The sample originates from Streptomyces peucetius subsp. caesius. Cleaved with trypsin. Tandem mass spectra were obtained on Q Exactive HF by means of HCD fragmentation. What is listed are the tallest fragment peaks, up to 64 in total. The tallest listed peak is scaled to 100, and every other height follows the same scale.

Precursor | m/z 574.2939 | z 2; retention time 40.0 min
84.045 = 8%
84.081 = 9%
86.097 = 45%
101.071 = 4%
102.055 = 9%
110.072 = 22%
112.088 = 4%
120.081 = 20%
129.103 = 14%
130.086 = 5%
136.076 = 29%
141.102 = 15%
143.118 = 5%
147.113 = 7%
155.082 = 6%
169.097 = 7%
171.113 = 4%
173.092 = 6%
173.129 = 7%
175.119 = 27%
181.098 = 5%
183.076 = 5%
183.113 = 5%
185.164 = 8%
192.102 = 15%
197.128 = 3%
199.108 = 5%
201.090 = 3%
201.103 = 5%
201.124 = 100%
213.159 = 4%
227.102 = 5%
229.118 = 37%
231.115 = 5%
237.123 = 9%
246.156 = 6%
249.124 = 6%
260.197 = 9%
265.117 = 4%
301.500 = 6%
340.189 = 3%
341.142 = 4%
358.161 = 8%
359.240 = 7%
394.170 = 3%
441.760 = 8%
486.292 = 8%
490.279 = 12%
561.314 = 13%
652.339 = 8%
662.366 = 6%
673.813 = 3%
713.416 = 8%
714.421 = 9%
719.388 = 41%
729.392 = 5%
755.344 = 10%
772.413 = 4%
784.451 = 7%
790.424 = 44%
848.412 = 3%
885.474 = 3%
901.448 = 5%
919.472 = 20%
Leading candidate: DLEAGTAMLAR
Match confidence: confident, 99%
Mods: none
Theoretical neutral mass: 1146.5703 Da
Precursor error: +2.6 ppm
Explained intensity: 55%
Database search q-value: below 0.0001
Observed mass: 1146.573 Da
Order not fixed by the main ion series: D1-L2
Ions assigned: 84.045 immonium E-H2O, 86.097 immonium L/I, 102.055 immonium E, 112.088 immonium R-NH3, 155.082 internal-TA-H2O, 173.092 internal-TA, 175.119 y_1, 201.124 a_2, 229.118 b_2, 246.156 y_2, 358.161 b_3, 359.240 y_3, 490.279 y_4, 561.314 y_5, 662.366 y_6, 719.388 y_7, 772.413 y_8-H2O, 790.424 y_8, 901.448 y_9-H2O, 919.472 y_9